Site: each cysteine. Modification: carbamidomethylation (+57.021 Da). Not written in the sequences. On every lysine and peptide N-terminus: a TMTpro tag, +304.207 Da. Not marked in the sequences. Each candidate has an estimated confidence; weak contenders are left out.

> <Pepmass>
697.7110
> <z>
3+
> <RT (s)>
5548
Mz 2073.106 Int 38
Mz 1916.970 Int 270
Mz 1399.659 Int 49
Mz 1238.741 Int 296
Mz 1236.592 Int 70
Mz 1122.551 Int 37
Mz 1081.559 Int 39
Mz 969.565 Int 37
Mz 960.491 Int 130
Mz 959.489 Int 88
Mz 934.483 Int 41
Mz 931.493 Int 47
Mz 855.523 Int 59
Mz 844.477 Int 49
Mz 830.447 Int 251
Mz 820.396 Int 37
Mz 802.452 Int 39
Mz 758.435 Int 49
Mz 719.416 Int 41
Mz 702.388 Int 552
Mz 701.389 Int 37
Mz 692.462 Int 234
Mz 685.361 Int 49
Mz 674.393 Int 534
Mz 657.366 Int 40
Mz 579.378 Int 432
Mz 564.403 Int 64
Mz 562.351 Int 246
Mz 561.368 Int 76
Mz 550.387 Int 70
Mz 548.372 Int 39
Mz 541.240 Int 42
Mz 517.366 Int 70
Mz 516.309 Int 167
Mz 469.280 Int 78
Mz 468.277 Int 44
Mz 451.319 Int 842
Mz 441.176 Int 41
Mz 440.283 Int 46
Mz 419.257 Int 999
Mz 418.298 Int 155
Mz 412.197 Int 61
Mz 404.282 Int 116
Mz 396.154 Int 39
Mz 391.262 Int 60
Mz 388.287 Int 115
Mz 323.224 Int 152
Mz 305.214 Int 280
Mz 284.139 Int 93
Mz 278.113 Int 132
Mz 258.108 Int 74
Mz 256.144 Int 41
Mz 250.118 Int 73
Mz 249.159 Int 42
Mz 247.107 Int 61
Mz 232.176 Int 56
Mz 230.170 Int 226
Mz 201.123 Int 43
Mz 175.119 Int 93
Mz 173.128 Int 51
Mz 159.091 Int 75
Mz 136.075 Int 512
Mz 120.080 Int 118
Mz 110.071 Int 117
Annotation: y_1 +K at 451.319, y_2 +Q at 579.378, y_3 +L at 692.462, y_4 +Y at 855.523, y_5 +N at 969.565, b_1 +N at 419.257, b_2 +P at 516.309, b_3 +W at 702.388, b_4 +Q at 830.447, b_5 +E at 959.489, b_6 +Y at 1122.551, b_7 +N at 1236.592, b_8 +Y at 1399.659, y_2-18 at 561.368, y_2-17 at 562.351, b_3-17 at 685.361, a_1 at 391.262, a_3 at 674.393, a_4 at 802.452, a_5 at 931.493, YN-28 internal at 250.118, PW-28 internal at 256.144, QE internal at 258.108, YN internal at 278.113, PW internal at 284.139, PWQ internal at 412.197, YNY internal at 441.176, PWQE internal at 541.240, imm(Y) at 136.075, imm(W) at 159.091, tag ion at 305.214
Candidate sequences:
1. NPWQEYNYLQK, high, 99%
Modifications: only the fixed ones; Formula: C85[13C]14H145N19[15N]4O26; Calculated monoisotopic mass: 2090.1082 Da; Explained intensity: 69%; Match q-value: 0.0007; From protein: Conserved oligomeric Golgi complex subunit 7 (Cog7, Q3UM29); Observed mass: 2090.111 Da

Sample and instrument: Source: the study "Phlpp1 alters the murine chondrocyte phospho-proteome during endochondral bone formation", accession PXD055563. Sample: Mus musculus. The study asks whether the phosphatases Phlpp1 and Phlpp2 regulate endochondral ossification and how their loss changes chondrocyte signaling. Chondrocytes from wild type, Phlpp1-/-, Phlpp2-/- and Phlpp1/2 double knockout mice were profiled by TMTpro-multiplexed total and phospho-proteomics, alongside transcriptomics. Sample conditions: material: chondrocytes; extract: total protein (unenriched); fraction: 11. Cleavage enzyme: trypsin. For these measurements the instrument was Orbitrap Fusion Lumos.